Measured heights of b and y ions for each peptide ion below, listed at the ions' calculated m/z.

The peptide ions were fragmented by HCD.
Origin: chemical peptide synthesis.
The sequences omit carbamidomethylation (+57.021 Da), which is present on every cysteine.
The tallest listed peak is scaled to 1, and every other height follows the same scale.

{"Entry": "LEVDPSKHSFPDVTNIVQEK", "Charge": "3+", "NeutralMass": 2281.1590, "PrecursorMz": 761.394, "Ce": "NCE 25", "mz": [147.113, 243.134, 342.202, 457.229, 497.254, 503.282, 570.788, 571.806, 645.340, 726.362, 730.409, 757.386, 831.457, 890.449, 913.476, 970.989, 1020.523, 1045.552, 1140.568, 1142.605], "intensity": [0.131, 0.919, 0.079, 0.224, 0.180, 0.194, 0.436, 1.000, 0.110, 0.238, 0.079, 0.164, 0.211, 0.154, 0.972, 0.456, 0.569, 0.139, 0.228, 0.527], "annotation": ["y1", "b2", "b3", "b4", "b9^2", "y4", "b10^2", "y10^2", "y11^2", "b13^2", "y6", "y13^2", "y7", "b16^2", "y16^2", "y17^2", "y18^2", "y9", "b10", "y10"]}

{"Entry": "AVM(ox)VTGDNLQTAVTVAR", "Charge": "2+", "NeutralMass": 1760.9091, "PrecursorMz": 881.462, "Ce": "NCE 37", "mz": [171.113, 175.119, 246.156, 318.148, 345.224, 417.217, 446.272, 518.264, 545.341, 575.286, 616.378, 690.313, 717.425, 804.356, 845.484, 917.440, 958.568, 1072.611, 1187.638, 1244.659, 1345.707, 1444.775, 1591.811], "intensity": [0.421, 0.256, 0.179, 1.000, 0.108, 0.068, 0.352, 0.043, 0.147, 0.005, 0.192, 0.009, 0.291, 0.008, 0.312, 0.010, 0.166, 0.323, 0.125, 0.535, 0.515, 0.187, 0.003], "annotation": ["b2", "y1", "y2", "b3", "y3", "b4", "y4", "b5", "y5", "b6", "y6", "b7", "y7", "b8", "y8", "b9", "y9", "y10", "y11", "y12", "y13", "y14", "y15"]}

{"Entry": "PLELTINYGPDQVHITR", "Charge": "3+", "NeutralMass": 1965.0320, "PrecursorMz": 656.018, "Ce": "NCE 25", "mz": [175.119, 211.144, 263.658, 276.167, 313.193, 340.187, 389.251, 453.271, 483.262, 511.773, 554.318, 593.304, 625.378, 650.326, 706.868, 757.392, 781.445, 789.402, 813.934, 878.455, 934.997, 965.516, 1022.538], "intensity": [0.137, 0.549, 0.082, 0.096, 0.191, 0.379, 0.131, 0.231, 0.256, 0.443, 0.227, 0.327, 0.135, 1.000, 0.296, 0.480, 0.179, 0.081, 0.395, 0.619, 0.174, 0.180, 0.282], "annotation": ["y1", "b2", "y4^2", "y2", "y5^2", "b3", "y3", "b4", "y8^2", "y9^2", "b5", "y10^2", "y5", "y11^2", "y12^2", "y13^2", "b7", "b14^2", "y14^2", "y15^2", "y16^2", "y8", "y9"]}

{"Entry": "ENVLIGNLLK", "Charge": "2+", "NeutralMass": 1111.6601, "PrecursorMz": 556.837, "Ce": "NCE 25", "mz": [147.113, 244.093, 260.197, 343.161, 456.245, 487.324, 544.345, 569.329, 657.429, 770.513, 869.582], "intensity": [0.132, 0.360, 0.054, 0.304, 0.133, 0.030, 1.000, 0.064, 0.732, 0.544, 0.215], "annotation": ["y1", "b2", "y2", "b3", "b4", "y4", "y5", "b5", "y6", "y7", "y8"]}

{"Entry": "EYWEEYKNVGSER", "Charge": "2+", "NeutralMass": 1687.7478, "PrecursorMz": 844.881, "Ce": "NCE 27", "mz": [175.119, 293.113, 391.194, 448.215, 479.193, 541.267, 547.283, 605.789, 608.235, 661.326, 698.828, 737.278, 780.360, 789.421, 900.341, 952.485, 1081.527, 1142.479, 1210.570, 1241.547, 1396.649], "intensity": [0.133, 0.158, 0.081, 0.249, 0.141, 0.075, 0.089, 0.158, 0.171, 0.619, 1.000, 0.112, 0.251, 0.319, 0.118, 0.504, 0.369, 0.061, 0.400, 0.087, 0.142], "annotation": ["y1", "b2", "y3", "y4", "b3", "y9^2", "y5", "y10^2", "b4", "y6", "y11^2", "b5", "y12^2", "y7", "b6", "y8", "y9", "b8", "y10", "b9", "y11"]}

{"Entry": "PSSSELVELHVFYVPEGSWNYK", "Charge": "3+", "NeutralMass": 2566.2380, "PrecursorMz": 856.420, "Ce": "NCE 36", "mz": [147.113, 185.092, 272.124, 310.176, 424.219, 488.199, 490.727, 540.272, 589.806, 601.283, 610.298, 663.340, 697.330, 700.351, 754.352, 829.394, 883.394, 942.478, 980.447, 1079.516, 1079.537, 1178.605, 1242.579, 1389.647, 1488.716, 1488.737], "intensity": [0.136, 0.268, 0.064, 0.225, 0.242, 0.138, 0.028, 0.493, 0.185, 0.185, 0.131, 0.072, 0.070, 0.125, 0.227, 0.217, 0.075, 0.208, 1.000, 0.196, 0.196, 0.027, 0.067, 0.148, 0.076, 0.076], "annotation": ["y1", "b2", "b3", "y2", "y3", "b5", "y8^2", "b10^2", "b11^2", "b6", "y4", "b12^2", "y5", "b7", "y6", "b8", "y7", "b9", "y8", "y9", "b10", "b11", "y10", "y11", "y12", "b13"]}

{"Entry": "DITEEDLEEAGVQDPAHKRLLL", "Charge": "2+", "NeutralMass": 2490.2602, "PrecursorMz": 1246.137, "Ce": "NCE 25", "mz": [642.466, 779.525, 816.362, 838.460, 895.002, 945.405, 947.615, 952.515, 1017.037, 1062.642, 1074.447, 1124.048, 1180.590, 1188.624, 1301.574, 1346.790], "intensity": [0.088, 0.070, 0.070, 0.056, 0.374, 0.141, 1.000, 0.080, 0.096, 0.098, 0.112, 0.086, 0.294, 0.238, 0.097, 0.091], "annotation": ["y5", "y6", "b7", "y15^2", "y16^2", "b8", "y8", "y17^2", "y18^2", "y9", "b9", "b20^2", "b21^2", "y21^2", "b12", "y12"]}

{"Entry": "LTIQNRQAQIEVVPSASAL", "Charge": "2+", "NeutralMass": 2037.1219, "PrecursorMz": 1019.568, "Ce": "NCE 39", "mz": [132.102, 203.139, 215.139, 290.171, 328.223, 361.208, 448.240, 456.282, 527.294, 545.293, 570.325, 583.836, 644.361, 648.357, 726.426, 854.484, 925.521, 1053.580, 1166.664, 1295.707, 1394.775, 1493.844], "intensity": [0.100, 0.224, 0.334, 0.088, 0.014, 0.054, 0.029, 0.064, 0.468, 0.600, 0.065, 0.095, 0.065, 0.059, 0.252, 0.113, 0.311, 0.555, 0.131, 1.000, 0.313, 0.191], "annotation": ["y1", "y2", "b2", "y3", "b3", "y4", "y5", "b4", "b9^2", "y6", "b5", "b10^2", "y7", "b11^2", "b6", "b7", "b8", "b9", "b10", "b11", "b12", "b13"]}

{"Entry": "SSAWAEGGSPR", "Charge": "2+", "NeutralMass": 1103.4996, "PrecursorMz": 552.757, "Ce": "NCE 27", "mz": [175.071, 175.119, 246.108, 272.172, 337.167, 359.204, 416.225, 430.206, 432.188, 465.725, 473.247, 503.225, 509.241, 602.289, 632.267, 673.326, 689.289, 746.310, 833.342, 859.406, 930.443, 1017.475], "intensity": [0.063, 0.009, 0.083, 0.064, 0.005, 0.038, 0.069, 0.145, 0.122, 0.052, 0.477, 0.101, 0.006, 0.621, 0.032, 1.000, 0.008, 0.005, 0.005, 0.294, 0.095, 0.004], "annotation": ["b2", "y1", "b3", "y2", "y7^2", "y3", "y4", "y8^2", "b4", "y9^2", "y5", "b5", "y10^2", "y6", "b6", "y7", "b7", "b8", "b9", "y8", "y9", "y10"]}

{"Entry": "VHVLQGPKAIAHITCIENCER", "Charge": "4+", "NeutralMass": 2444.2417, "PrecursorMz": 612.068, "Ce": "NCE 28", "mz": [175.119, 237.135, 336.203, 417.916, 455.610, 489.293, 490.700, 541.224, 542.636, 557.840, 577.346, 578.235, 580.331, 597.766, 623.642, 626.370, 682.912, 704.023, 707.278, 737.045, 782.732, 793.874, 813.451, 820.362, 934.959, 980.392, 1081.440, 1194.524], "intensity": [0.075, 0.543, 0.120, 0.267, 0.048, 0.149, 0.061, 0.066, 0.108, 0.119, 0.070, 0.137, 0.048, 0.066, 0.029, 0.364, 0.048, 0.168, 0.314, 1.000, 0.123, 0.063, 0.028, 0.173, 0.042, 0.264, 0.464, 0.046], "annotation": ["y1", "b2", "b3", "b12^3", "b13^3", "b14^3", "y7^2", "y8^2", "b15^3", "b11^2", "b5", "y4", "b16^3", "y9^2", "y16^3", "b12^2", "b13^2", "y18^3", "y5", "y19^3", "y20^3", "y13^2", "b15^2", "y6", "y16^2", "y7", "y8", "y9"]}

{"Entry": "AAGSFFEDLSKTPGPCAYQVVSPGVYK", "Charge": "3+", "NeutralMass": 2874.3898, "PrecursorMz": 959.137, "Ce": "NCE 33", "mz": [143.081, 147.113, 200.103, 287.135, 310.176, 409.245, 434.203, 466.266, 563.319, 581.272, 650.351, 676.330, 710.314, 734.369, 749.419, 762.879, 811.406, 825.341, 833.383, 848.488, 861.930, 925.977, 938.425, 969.493, 976.546, 1025.457, 1026.035, 1083.549, 1113.530, 1139.609, 1148.070, 1153.552, 1210.647, 1221.604, 1254.600, 1370.677, 1408.674, 1467.730, 1524.752, 1621.804, 1722.852], "intensity": [0.233, 0.092, 0.158, 0.185, 0.486, 0.051, 0.099, 0.082, 1.000, 0.038, 0.665, 0.010, 0.041, 0.094, 0.387, 0.012, 0.348, 0.054, 0.013, 0.297, 0.055, 0.035, 0.039, 0.082, 0.188, 0.018, 0.023, 0.032, 0.023, 0.175, 0.040, 0.025, 0.094, 0.046, 0.135, 0.035, 0.026, 0.045, 0.066, 0.282, 0.039], "annotation": ["b2", "y1", "b3", "b4", "y2", "y3", "b5", "y4", "y5", "b6", "y6", "b13^2", "b7", "y13^2", "y7", "y14^2", "y15^2", "b8", "b16^2", "y8", "y16^2", "y17^2", "b9", "y18^2", "y9", "b10", "y19^2", "y20^2", "b21^2", "y10", "y21^2", "b11", "y11", "y22^2", "b12", "y12", "b14", "y13", "y14", "y15", "y16"]}

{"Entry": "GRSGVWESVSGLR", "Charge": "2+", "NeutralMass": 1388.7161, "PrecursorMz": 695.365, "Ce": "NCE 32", "mz": [175.119, 214.130, 432.257, 618.357, 747.400, 772.374, 933.479, 958.474, 1089.569, 1176.601, 1215.612], "intensity": [1.000, 0.255, 0.209, 0.484, 0.371, 0.321, 0.660, 0.280, 0.233, 0.365, 0.161], "annotation": ["y1", "b2", "y4", "y6", "y7", "b7", "y8", "b9", "y10", "y11", "b12"]}